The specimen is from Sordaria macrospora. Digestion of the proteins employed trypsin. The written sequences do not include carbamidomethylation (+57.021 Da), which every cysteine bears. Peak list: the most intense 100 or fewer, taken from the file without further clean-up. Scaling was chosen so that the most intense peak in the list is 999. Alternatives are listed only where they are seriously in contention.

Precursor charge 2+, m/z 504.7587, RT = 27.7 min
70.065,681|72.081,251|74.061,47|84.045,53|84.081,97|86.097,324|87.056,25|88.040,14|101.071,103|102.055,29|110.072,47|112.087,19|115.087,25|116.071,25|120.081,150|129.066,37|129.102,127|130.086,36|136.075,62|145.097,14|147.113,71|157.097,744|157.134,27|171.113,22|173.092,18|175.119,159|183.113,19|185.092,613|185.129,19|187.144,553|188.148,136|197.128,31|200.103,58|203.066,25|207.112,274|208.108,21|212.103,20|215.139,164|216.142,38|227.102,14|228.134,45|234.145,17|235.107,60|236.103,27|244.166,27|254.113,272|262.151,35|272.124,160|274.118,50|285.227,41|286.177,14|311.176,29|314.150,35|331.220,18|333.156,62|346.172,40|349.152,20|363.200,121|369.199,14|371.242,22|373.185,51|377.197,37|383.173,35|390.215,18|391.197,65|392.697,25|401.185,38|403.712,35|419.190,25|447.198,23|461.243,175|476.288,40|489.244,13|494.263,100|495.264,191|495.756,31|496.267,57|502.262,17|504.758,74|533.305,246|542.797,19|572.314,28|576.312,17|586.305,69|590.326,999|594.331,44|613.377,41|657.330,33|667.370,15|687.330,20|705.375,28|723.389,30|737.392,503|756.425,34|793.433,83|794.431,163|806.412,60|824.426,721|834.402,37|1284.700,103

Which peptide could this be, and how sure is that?
1) SPSFGGITSR: 99%

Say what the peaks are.
70.065 imm P, 74.061 imm T, 86.097 imm L/I, 112.087 imm R-NH3, 120.081 imm F, 157.097 a(2)+, 171.113 int GI, 175.119 y(1)+, 185.092 b(2)+, 187.144 int IT-CO, 188.148 int IT-CO 13C, 197.128 int IT-H2O, 207.112 int SF-CO, 215.139 int IT, 216.142 int IT 13C, 228.134 int GGI, 235.107 int SF, 254.113 b(3)-H2O+, 262.151 y(2)+, 272.124 b(3)+, 346.172 y(3)-NH3+, 349.152 int SFGG, 363.200 y(3)+, 369.199 y(7)++, 391.197 a(4)+, 401.185 b(4)-H2O+, 403.712 y(8)-H2O++, 419.190 b(4)+, 461.243 y(9)++, 495.756 precursor-H2O++, 504.758 precursor++, 533.305 y(5)+, 572.314 y(6)-H2O+, 590.326 y(6)+, 737.392 y(7)+, 806.412 y(8)-H2O+, 824.426 y(8)+, 834.402 b(9)+

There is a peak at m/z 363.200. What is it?
The annotation at m/z 363.200 is y(3)+, which stands for the last 3 residues (TSR), charge 1+.